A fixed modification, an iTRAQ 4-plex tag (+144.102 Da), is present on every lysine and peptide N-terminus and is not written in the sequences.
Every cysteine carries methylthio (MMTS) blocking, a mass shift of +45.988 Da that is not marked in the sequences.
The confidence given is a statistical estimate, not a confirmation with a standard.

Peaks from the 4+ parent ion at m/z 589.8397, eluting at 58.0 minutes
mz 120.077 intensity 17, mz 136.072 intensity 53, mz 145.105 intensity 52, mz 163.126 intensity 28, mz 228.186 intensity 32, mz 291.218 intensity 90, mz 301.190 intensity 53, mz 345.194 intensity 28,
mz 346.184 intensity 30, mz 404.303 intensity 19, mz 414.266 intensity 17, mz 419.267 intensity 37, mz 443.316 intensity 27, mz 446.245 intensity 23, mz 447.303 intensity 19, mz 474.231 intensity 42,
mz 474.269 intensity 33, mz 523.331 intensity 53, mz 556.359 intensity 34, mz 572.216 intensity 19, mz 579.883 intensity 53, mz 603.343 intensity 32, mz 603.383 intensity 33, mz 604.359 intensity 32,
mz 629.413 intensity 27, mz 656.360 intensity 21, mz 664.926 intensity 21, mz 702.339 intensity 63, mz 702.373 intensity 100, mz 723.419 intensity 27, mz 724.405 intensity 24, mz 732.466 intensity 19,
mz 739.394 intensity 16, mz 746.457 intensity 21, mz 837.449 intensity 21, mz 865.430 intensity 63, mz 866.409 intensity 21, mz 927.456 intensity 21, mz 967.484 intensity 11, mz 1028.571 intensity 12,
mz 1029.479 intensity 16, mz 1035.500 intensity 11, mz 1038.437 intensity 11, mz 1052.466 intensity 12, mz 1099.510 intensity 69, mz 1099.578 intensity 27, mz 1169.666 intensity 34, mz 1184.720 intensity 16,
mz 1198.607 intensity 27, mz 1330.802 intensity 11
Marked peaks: 291.218 y1 | 419.267 y3 | 523.331 y8^2 | 579.883 y9^2 | 629.413 y10^2 | 664.926 y11^2 | 746.457 y12^2 | 346.184 b3 | 865.430 b7 | 1099.510 b9 | 1198.607 b10
Best match: SGGQIDYYAVLGLKPSAGK
Match confidence: 90%
Chemical formula: C99[13C]9H174N25[15N]3O30
Backbone bonds with an ion: 8 of 18
Measured neutral mass: 2355.330 Da
Residues whose order the peaks leave open: S1-G3, Q4-Y7, G12-S16, A17-G18

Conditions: Biological source: Arabidopsis thaliana. Sample details: material: root; fraction: SCX fraction 48. The digestion used trypsin. Run on TripleTOF 5600.